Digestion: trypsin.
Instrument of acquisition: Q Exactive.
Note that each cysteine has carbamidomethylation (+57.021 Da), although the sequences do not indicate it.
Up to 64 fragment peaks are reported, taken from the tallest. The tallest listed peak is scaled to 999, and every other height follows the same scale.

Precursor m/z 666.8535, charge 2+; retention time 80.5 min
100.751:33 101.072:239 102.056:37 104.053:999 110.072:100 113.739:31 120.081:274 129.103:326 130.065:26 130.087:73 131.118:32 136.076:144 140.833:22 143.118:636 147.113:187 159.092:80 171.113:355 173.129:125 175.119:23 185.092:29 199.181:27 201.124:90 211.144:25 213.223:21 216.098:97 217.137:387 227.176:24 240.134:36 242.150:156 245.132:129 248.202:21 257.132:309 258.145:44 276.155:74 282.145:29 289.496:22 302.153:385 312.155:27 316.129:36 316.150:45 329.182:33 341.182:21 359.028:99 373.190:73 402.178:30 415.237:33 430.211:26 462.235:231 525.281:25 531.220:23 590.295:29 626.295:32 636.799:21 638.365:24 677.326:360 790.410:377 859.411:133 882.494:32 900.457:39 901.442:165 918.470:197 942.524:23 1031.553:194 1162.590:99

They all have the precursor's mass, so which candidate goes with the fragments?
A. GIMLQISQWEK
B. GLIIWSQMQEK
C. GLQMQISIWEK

The answer is GIMLQISQWEK, option A. Matched b and y ions stand at 12 for A, 4 for B and 6 for C.

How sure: almost certain
Marked peaks: 101.072: immonium Q; 102.056: immonium E; 104.053: immonium M; 129.103: y1-18; 130.087: y1-17; 143.118: a2; 147.113: y1; 159.092: immonium W; 171.113: b2; 173.129: IS-28 internal; 201.124: IS internal; 216.098: SQ internal; 217.137: IM-28 internal; 242.150: LQ internal; 245.132: IM internal; 258.145: y2-18; 276.155: y2; 302.153: b3; 316.129: WE internal; 329.182: QIS internal; 373.190: MLQ internal; 402.178: SQW internal; 415.237: b4; 462.235: y3; 525.281: b5-18; 531.220: SQWE internal; 590.295: y4; 638.365: b6-18; 677.326: y5; 790.410: y6; 900.457: y7-18; 901.442: y7-17; 918.470: y7; 1031.553: y8; 1162.590: y9